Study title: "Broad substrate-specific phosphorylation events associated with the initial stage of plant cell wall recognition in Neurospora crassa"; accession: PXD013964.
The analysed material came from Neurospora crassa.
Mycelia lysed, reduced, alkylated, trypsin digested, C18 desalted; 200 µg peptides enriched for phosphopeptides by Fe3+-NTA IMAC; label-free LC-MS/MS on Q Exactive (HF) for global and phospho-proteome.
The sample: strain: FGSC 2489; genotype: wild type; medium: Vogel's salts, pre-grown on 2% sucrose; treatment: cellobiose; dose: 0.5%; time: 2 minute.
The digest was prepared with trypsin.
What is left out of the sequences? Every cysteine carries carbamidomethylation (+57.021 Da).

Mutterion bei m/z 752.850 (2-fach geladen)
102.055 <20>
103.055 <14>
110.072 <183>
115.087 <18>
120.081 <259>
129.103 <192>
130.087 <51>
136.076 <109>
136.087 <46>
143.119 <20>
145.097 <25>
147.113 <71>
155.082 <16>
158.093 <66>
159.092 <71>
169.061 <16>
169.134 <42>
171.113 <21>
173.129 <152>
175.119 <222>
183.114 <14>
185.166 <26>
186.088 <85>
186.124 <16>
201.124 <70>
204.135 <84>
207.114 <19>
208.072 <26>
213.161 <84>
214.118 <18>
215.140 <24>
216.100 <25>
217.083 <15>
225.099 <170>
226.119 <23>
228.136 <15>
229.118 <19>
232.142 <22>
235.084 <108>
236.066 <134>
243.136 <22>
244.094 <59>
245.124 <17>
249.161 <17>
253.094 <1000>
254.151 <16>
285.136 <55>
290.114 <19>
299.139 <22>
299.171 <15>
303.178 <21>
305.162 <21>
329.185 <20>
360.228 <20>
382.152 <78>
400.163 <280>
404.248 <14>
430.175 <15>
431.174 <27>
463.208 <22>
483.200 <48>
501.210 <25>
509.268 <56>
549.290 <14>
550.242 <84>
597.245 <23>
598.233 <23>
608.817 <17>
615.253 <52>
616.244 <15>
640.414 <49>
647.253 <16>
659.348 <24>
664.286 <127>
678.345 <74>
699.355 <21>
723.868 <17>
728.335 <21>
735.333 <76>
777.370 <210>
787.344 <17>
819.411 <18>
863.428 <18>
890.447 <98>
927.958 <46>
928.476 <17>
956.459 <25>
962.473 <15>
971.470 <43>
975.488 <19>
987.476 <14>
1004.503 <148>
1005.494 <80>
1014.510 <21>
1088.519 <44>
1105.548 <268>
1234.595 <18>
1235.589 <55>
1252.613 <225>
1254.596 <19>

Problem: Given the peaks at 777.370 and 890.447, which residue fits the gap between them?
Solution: The separation is 113.077, consistent with leucine or isoleucine (L/I) at residue mass 113.084.

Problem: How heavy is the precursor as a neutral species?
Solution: With 1.00728 as the proton mass, (m/z − 1.00728) × 2 = 1503.685 Da.

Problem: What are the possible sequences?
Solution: {"DHFTNILNSCAGR": "confident, 99%"}

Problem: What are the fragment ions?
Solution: 175.119 (y1), 232.142 (y2), 303.178 (y3), 463.208 (y4), 550.242 (y5), 664.286 (y6), 777.370 (y7), 890.447 (y8), 1004.503 (y9), 1105.548 (y10), 1252.613 (y11), 253.094 (b2), 400.163 (b3), 501.210 (b4), 615.253 (b5), 728.335 (b6), 158.093 (y1-NH3), 647.253 (y6-NH3), 987.476 (y9-NH3), 1088.519 (y10-NH3), 1234.595 (y11-H2O), 1235.589 (y11-NH3), 235.084 (b2-H2O), 382.152 (b3-H2O), 483.200 (b4-H2O), 597.245 (b5-H2O), 598.233 (b5-NH3), 225.099 (a2), 216.100 (internal TN), 228.136 (internal NI), 285.136 (internal HF), 329.185 (internal TNI), 110.072 (imm(H)), 120.081 (imm(F))

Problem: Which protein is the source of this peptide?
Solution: Glycine rich protein (het-c, Q7RW88), residues 509 to 521.

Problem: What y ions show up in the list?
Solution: y1, y2, y3, y4, y5, y6, y7, y8, y9, y10 and y11.

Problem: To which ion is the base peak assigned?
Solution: What appears at m/z 253.094 is b2, namely the first 2 residues (DH), charge 1+.